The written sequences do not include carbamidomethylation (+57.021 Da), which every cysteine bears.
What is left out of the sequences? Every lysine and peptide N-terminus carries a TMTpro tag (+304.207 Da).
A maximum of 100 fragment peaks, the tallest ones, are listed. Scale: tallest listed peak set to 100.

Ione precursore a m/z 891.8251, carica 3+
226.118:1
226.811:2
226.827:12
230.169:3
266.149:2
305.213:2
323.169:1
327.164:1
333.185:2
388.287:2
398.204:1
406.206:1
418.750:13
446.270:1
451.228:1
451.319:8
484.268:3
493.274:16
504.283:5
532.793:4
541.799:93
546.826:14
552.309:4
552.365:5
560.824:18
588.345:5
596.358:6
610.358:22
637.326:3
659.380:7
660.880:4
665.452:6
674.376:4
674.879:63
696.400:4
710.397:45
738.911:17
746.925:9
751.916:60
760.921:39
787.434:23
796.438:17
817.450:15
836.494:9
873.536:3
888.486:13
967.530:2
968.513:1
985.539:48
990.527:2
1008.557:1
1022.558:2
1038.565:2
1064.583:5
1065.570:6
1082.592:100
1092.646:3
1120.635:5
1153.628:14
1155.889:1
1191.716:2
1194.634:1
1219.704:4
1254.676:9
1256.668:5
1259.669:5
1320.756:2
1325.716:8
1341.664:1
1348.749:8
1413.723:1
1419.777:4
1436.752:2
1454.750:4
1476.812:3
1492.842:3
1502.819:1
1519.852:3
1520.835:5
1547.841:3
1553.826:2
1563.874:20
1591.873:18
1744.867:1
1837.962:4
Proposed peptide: FRIDGNLVEATAPPAGTAAAIASR (prob. 0.99)
Mods: only the fixed ones
Molecular formula: C111[13C]7H194N32[15N]2O36
Error: -1.3 ppm
Share of listed intensity explained: 85%
Bond coverage: 15 of 23
Observed mass: 2672.453 Da
Peak annotations: 1082.592: y12, 541.799: y12^2+, 674.879: b9^2+, 751.916: b11-H2O^2+, 985.539: y11, 710.397: b10^2+, 760.921: b11^2+, 787.434: b12-H2O^2+, 610.358: b8^2+, 1563.874: a12, 1591.873: b12, 560.824: b7^2+, 796.438: b12^2+, 493.274: y11^2+, 817.450: y9, 1153.628: y13, 418.750: b4^2+, 888.486: y10, 1254.676: y14, 836.494: b4, 1348.749: b9, 1325.716: y15, 659.380: y7, 1065.570: y12-NH3, 1520.835: b11, 504.283: b6^2+, 1120.635: b7, 588.345: y6, 1064.583: y12-H2O, 1454.750: y16, 1219.704: b8, 1419.777: b10, 1837.962: y20, 532.793: y12-H2O^2+, 552.309: b7-NH3^2+, 484.268: y11-H2O^2+, 1492.842: a11, 1092.646: a7, 266.149: APP internal, 990.527: b6-NH3, 305.213: intact tag, 1436.752: y16-H2O, 967.530: y11-H2O, 1320.756: a9, 1553.826: y17, 1191.716: a8, 333.185: y3, 226.118: PAG internal, 446.270: y4, 323.169: PPAG internal, 1502.819: b11-H2O, 398.204: PAGTA internal, 968.513: y11-NH3, 327.164: PAGT internal

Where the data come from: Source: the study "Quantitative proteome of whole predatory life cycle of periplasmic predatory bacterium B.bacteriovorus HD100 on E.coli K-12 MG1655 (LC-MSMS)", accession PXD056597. organism=Bdellovibrio bacteriovorus HD100. Experimental condition: strain: HD100 and K-12 MG1655; material: cell pellet; genotype: wild type; medium: Ca/HEPES buffer. Protein digestion was performed with trypsin. Acquisition was done on Orbitrap Fusion Lumos.